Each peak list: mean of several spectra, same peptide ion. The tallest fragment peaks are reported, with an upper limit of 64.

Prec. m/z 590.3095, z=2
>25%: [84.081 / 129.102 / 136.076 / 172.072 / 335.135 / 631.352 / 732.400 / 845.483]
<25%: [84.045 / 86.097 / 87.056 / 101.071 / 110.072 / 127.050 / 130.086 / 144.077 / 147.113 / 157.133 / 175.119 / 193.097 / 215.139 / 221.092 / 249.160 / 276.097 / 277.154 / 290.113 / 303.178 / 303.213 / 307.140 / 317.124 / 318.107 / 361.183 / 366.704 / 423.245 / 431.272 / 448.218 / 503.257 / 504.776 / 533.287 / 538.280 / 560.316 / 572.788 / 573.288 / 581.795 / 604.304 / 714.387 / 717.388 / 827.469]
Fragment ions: 147.113 = y1 +K, 303.213 = y2 +R, 431.272 = y3 +Q, 560.316 = y4 +E, 631.352 = y5 +A, 732.400 = y6 +T, 366.704 = y6++, 845.483 = y7 +L, 423.245 = y7++, 504.776 = y8++ +Y, 533.287 = y9++ +G, 172.072 = b2 +NG, 335.135 = b3 +Y, 448.218 = b4 +L, 129.102 = y1-H2O, 130.086 = y1-NH3, 714.387 = y6-H2O, 827.469 = y7-H2O, 317.124 = b3-H2O, 318.107 = b3-NH3, 87.056 = a1, 144.077 = a2, 307.140 = a3, 581.795 = precursor-NH3++, 193.097 = int(GY-CO), 215.139 = int(LT), 221.092 = int(GY), 249.160 = int(YL-CO), 277.154 = int(YL), 84.045 = imm. E-H2O, 84.081 = imm. K-NH3, 86.097 = imm. L/I, 101.071 = imm. Q, 136.076 = imm. Y
Proposed peptide: NGYLTAEQRK, firm, 99%
Chemical formula: C50H82N16O17 | Monoisotopic mass: 1178.6044 Da | Explained intensity: 89% | Source protein: Pantothenate synthetase (panC, P31663) | Order not shown by the fragments: none

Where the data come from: Sample organism: Escherichia coli. MS/MS fragmentation: HCD.